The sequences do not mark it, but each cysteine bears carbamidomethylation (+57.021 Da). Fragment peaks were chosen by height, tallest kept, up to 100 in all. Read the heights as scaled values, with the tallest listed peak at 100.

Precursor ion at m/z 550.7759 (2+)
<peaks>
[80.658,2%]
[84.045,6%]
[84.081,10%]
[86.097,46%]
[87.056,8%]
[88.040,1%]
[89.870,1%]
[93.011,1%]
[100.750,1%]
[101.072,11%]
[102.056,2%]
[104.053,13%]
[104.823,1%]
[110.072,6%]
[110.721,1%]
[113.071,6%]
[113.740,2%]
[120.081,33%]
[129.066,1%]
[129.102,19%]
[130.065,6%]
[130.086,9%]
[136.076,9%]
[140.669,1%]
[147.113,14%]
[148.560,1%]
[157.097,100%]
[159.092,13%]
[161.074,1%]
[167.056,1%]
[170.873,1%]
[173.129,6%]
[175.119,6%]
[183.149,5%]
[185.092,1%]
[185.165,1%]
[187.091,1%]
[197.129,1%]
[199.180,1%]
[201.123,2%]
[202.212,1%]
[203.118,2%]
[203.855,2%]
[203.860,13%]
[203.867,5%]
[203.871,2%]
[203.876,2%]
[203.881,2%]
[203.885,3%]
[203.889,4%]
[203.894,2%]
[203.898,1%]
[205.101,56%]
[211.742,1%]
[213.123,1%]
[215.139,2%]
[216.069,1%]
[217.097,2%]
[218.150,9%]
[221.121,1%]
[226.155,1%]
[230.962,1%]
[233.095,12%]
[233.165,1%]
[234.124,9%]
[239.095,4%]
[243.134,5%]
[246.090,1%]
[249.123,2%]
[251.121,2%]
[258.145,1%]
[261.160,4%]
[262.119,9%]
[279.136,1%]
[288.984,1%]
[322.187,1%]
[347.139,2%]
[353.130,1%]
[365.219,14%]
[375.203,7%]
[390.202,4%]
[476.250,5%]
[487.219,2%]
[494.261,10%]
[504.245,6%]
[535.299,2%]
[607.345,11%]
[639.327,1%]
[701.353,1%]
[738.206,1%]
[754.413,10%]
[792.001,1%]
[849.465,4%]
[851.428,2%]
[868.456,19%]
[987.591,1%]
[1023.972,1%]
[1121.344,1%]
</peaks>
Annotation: 84.045 Imm-E-H2O; 84.081 Imm-K-NH3; 86.097 Imm-L/I; 87.056 Imm-N; 102.056 Imm-E; 104.053 Imm-M; 120.081 Imm-F; 129.102 y1-H2O; 130.086 y1-NH3; 147.113 y1; 201.123 y2-NH3; 205.101 a2; 215.139 LE-CO internal; 218.150 y2; 233.095 b2; 233.165 FL-CO internal; 234.124 NF-CO internal; 243.134 LE internal; 246.090 MN internal; 261.160 FL internal; 262.119 NF internal; 347.139 b3; 365.219 y3; 375.203 NFL internal; 390.202 FLE internal; 476.250 y4-H2O; 494.261 y4; 504.245 NFLE internal; 607.345 y5; 754.413 y6; 851.428 y7-NH3; 868.456 y7
Interpretation: TMNFLEFAK [99%]
Modifications: none | Formula: C51H77N11O14S | Precursor mass error: +0.0 ppm | Explained intensity: 57% | Bond coverage: 7 of 8 | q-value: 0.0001 | Precursor neutral mass: 1099.537 Da

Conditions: Protease used: trypsin. Tandem mass spectra were obtained on Q Exactive.